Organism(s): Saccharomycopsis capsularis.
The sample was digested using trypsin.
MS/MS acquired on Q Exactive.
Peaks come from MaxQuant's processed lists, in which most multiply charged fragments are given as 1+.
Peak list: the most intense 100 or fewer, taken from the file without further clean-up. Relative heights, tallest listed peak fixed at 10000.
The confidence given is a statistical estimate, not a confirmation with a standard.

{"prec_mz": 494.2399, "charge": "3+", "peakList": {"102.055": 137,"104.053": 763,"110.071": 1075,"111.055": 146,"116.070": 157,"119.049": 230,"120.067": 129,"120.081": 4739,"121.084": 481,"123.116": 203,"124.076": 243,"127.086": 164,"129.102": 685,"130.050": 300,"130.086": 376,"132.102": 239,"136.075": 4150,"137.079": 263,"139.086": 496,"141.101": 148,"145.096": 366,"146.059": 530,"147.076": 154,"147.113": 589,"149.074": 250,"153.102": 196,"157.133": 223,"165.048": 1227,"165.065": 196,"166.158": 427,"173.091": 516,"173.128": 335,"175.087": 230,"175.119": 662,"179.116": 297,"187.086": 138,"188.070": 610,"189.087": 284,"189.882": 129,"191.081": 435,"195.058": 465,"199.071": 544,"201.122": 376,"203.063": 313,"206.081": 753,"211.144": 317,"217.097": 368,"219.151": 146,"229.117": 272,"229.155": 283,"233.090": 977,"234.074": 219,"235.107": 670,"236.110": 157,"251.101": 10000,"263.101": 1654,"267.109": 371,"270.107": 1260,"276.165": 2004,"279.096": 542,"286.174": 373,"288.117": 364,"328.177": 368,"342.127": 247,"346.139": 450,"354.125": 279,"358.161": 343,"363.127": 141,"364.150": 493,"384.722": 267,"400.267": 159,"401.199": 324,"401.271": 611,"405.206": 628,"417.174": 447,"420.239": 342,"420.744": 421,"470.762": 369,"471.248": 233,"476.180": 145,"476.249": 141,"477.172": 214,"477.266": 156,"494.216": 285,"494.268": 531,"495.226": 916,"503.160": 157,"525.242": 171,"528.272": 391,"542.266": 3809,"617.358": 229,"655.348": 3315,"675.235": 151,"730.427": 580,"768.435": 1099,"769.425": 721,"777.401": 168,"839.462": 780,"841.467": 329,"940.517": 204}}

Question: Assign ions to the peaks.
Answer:
120.067 y1 +T
542.266 y5
655.348 y6 +I
768.435 y7 +I
839.462 y8 +A
342.127 b3 +EDP
102.055 a1
120.081 imm(F)
121.084 imm(F) M+1

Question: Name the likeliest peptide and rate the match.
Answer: EDPWNAIIAGFFT
Reliability: 85%
Competing matches: other (15%)

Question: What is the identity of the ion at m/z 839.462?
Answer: At m/z 839.462 the ion is y8, which denotes the last 8 residues (AIIAGFFT), charge 1+.

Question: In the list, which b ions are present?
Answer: b3.